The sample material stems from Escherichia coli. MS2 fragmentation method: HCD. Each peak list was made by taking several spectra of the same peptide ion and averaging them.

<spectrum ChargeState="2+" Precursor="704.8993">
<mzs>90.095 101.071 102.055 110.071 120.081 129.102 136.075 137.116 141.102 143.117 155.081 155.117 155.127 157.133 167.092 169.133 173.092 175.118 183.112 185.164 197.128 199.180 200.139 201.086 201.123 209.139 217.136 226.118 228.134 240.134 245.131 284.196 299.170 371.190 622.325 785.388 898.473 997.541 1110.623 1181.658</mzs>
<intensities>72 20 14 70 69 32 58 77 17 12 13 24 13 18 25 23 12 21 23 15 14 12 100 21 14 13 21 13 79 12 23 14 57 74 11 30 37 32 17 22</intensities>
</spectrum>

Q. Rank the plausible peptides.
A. NIALVLYK[+8.0142]DGER[+10.0083] (prob. 99%)

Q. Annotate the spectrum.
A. 371.190 y3 +GER[+10.0083] | 622.325 y5 +K[+8.0142]D | 785.388 y6 +Y | 898.473 y7 +L | 997.541 y8 +V | 1110.623 y9 +L | 1181.658 y10 +A | 228.134 b2 +NI | 299.170 b3 +A | 200.139 a2 | 284.196 int(ALV) | 102.055 E immonium | 136.075 Y immonium

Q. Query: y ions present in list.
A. y3, y5, y6, y7, y8, y9 and y10.

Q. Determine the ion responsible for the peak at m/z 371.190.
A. m/z 371.190, ion y3, the last 3 residues (GER), charge 1+.

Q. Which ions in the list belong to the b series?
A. b2 and b3.

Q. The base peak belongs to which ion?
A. You are looking at a2 at m/z 200.139, which corresponds to the first 2 residues (NI), charge 1+, minus CO.